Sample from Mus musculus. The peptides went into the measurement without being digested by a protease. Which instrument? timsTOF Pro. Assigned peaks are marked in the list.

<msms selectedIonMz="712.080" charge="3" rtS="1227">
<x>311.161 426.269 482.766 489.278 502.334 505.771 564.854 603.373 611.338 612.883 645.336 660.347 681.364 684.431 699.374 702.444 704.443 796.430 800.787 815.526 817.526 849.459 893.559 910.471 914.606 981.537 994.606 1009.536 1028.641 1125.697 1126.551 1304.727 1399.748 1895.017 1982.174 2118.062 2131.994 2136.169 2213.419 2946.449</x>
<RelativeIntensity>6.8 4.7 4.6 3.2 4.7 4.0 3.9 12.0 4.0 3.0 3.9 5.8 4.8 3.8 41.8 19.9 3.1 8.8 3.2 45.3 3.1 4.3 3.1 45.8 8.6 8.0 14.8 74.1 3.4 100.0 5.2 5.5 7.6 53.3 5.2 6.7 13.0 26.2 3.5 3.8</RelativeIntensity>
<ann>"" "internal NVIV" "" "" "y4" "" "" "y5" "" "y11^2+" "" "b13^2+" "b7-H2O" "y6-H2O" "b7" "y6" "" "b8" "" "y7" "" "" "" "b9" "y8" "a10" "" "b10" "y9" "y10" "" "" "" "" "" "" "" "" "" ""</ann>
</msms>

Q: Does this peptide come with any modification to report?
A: No, none.

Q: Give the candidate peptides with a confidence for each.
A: RVAVSADPNVPNVIVTRLTL - secure, 99%

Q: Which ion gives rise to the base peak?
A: At m/z 1125.697: y10, corresponding to the last 10 residues (PNVIVTRLTL), charge 1+.

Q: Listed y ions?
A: y4, y5, y6, y7, y8, y9, y10 and y11.